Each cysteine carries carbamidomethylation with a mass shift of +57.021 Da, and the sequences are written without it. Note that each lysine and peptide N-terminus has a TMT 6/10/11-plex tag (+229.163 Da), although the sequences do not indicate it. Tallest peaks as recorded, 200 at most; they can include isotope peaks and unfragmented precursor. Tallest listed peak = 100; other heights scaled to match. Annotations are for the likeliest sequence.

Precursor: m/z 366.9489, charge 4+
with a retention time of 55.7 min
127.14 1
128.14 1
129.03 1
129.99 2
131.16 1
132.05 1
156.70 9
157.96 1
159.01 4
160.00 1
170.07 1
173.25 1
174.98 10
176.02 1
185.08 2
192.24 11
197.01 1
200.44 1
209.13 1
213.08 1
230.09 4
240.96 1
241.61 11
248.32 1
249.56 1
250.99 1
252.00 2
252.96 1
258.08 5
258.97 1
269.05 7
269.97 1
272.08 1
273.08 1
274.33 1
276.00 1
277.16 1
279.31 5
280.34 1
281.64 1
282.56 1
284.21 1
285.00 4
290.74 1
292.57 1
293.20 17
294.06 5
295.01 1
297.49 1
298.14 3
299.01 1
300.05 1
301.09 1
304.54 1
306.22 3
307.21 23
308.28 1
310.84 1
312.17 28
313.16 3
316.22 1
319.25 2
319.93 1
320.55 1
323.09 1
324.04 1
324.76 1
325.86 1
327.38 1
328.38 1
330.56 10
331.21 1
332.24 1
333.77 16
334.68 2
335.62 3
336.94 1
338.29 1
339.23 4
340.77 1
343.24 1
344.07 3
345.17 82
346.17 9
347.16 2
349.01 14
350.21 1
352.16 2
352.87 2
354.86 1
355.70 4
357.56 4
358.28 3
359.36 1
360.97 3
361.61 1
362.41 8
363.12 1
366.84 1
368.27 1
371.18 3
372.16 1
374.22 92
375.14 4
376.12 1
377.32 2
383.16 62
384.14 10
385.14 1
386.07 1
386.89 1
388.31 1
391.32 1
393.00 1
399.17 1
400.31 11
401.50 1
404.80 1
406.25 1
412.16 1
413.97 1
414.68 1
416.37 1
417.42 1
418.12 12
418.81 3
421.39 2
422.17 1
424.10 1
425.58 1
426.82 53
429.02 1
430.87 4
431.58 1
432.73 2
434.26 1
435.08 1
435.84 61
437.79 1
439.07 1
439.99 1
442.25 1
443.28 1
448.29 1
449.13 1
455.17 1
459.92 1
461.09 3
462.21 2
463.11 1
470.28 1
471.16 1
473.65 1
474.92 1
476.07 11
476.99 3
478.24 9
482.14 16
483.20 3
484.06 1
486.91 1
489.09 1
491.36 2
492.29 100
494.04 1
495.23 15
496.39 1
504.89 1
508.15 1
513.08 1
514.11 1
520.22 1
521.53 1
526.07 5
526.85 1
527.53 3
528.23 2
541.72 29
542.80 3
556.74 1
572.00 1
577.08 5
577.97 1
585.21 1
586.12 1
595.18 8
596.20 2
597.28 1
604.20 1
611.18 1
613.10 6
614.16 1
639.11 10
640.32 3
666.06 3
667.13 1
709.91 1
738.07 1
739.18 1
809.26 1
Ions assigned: 174.98 y1 +R | 312.17 y2 +H | 156.70 y2^2 | 383.16 y3 +A | 192.24 y3^2 | 482.14 y4 +V | 241.61 y4^2 | 333.77 y6^2 +AL | 426.82 y7^2 +W | 495.23 y8^2 +H | 330.56 y8^3 | 374.22 y9^3 +M | 345.17 b1 +D | 476.07 b2 +M | 613.10 b3 +H | 307.21 b3^2 | 400.31 b4^2 +W | 435.84 b5^2 +A | 492.29 b6^2 +L | 541.72 b7^2 +V | 595.18 y5 or b3-H2O | 362.41 p-H2O^4 | 159.01 imm. W | 384.14 y3+i | 476.99 b2+i | 483.20 y4+i | 614.16 b3+i
Possible sequences:
  DMHWALVAHR	0.99
Molecular formula: C63[13C]4H102N19[15N]O15S
Precursor error: +0.4 ppm
Explained intensity: 71%
Bond coverage: 9 of 9
Protein match: Disco interacting protein 2 homolog C (Dip2c, E9PWR4)
Protein positions: 595-604

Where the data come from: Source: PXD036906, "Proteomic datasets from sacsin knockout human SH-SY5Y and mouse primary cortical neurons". Organism(s): Mus musculus. Digestion of the proteins employed trypsin. For these spectra the fragmentation method was CID. Fragment masses are of low resolution, good to about 0.5 m/z.